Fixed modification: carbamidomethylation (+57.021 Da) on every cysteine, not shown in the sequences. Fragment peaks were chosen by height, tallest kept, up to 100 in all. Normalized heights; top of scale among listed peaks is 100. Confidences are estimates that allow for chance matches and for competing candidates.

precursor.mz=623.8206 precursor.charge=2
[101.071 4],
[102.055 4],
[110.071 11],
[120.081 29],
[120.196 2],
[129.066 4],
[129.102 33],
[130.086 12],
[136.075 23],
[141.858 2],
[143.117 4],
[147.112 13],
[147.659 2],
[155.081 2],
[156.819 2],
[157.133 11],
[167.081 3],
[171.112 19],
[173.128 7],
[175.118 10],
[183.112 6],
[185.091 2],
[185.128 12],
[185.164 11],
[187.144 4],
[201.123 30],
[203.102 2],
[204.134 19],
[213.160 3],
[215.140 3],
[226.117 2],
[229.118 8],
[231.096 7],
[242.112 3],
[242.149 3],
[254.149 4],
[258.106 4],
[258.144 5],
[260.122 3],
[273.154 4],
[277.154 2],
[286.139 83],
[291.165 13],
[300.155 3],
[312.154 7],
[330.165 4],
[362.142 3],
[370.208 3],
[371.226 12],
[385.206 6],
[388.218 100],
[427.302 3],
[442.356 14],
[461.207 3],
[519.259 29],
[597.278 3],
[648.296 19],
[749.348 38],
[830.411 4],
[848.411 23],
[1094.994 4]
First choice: IGDIVTEMPSGK - confident
PTMs: none | Molecular formula: C53H91N13O19S | Precursor error: -0.7 ppm | Explained intensity: 74% | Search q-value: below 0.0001 | Residues the ladder does not order: I1-G2
Ions assigned: 102.055 (E immonium) | 129.102 (y1-H2O) | 130.086 (y1-NH3) | 143.117 (a2) | 147.112 (y1) | 167.081 (int. PS-H2O) | 171.112 (b2) | 173.128 (int. VT-CO) | 183.112 (int. VT-H2O) | 185.091 (int. PS) | 185.164 (int. IV-CO) | 201.123 (int. VT) | 203.102 (int. TE-CO) | 204.134 (y2) | 213.160 (int. IV) | 229.118 (int. DI) | 231.096 (int. TE) | 242.112 (int. PSG) | 258.144 (a3) | 273.154 (y3-H2O) | 286.139 (b3) | 291.165 (y3) | 312.154 (int. VTE-H2O) | 330.165 (int. VTE) | 370.208 (y4-H2O) | 385.206 (int. GDIV) | 388.218 (y4) | 461.207 (int. VTEM) | 519.259 (y5) | 648.296 (y6) | 749.348 (y7) | 830.411 (y8-H2O) | 848.411 (y8)

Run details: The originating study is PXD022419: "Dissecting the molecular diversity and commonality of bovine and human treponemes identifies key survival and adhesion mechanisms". Sample conditions: material: cell pellet. Digested with trypsin. Acquired on Q Exactive.